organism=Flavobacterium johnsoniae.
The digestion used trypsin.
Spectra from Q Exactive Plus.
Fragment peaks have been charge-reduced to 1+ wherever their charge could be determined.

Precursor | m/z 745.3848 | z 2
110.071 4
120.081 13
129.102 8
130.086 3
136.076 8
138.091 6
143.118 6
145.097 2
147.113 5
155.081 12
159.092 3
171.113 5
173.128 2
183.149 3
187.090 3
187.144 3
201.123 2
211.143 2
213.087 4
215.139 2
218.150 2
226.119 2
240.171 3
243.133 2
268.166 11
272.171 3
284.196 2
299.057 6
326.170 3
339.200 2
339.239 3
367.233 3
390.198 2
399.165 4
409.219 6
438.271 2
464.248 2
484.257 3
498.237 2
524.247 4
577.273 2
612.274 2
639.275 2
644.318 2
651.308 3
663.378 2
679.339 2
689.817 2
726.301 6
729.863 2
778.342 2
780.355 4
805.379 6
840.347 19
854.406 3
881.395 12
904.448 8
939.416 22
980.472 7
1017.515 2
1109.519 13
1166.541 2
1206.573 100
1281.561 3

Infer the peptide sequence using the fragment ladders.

The precursor ion at m/z 745.3848 carries charge 2+, so its neutral mass is 1488.755 Da.

y ions in order from the C-terminus, measured from water plus a proton (19.018):
y ion 409.219: +390.201 = a gap, left open
y ion 524.247: +115.028 = D
y ion 639.275: +115.028 = D
y ion 726.301: +87.026 = S
y ion 840.347: +114.046 = N
y ion 939.416: +99.069 = V
y ion 1109.519: +170.103 = possibly A + V, or G + L/I
y ion 1206.573: +97.054 = P
Remainder from the last y ion to MH+: 283.19 = a gap, left open

b ions: N-terminus first, starting mass one proton (1.007):
b2 171.113: +170.106 = possibly A + V, or G + L/I
b3 284.196: +113.083 = L/I
b5 438.271: +154.075 = possibly G + P

From b 438.271, y 1109.519 and the neutral mass: 57.02 = G
From b 438.271, y 939.416 and the neutral mass: 113.08 = L/I

Result: {170.106}LPGLVNSDD{390.201}, incomplete where a mass is shown. Any L could be I.

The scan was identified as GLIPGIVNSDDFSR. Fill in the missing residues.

- GL: calculated 170.106, observed 170.106
- FSR: calculated 390.202, observed 390.201
Total: 1488.757 Da calculated, 1488.755 Da from the precursor.

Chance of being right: 0.99
Labelled peaks: y_3 = 409.219, y_4 = 524.247, y_5 = 639.275, y_6 = 726.301, y_7 = 840.347, y_8 = 939.416, y_10 = 1109.519, y_11 = 1206.573, b_2 = 171.113, b_3 = 284.196, b_5 = 438.271, a_2 = 143.118, internal-PG = 155.081, internal-IP-28 = 183.149, internal-IP = 211.143, internal-IPG = 268.166, internal-PGIV = 367.233, imm. F = 120.081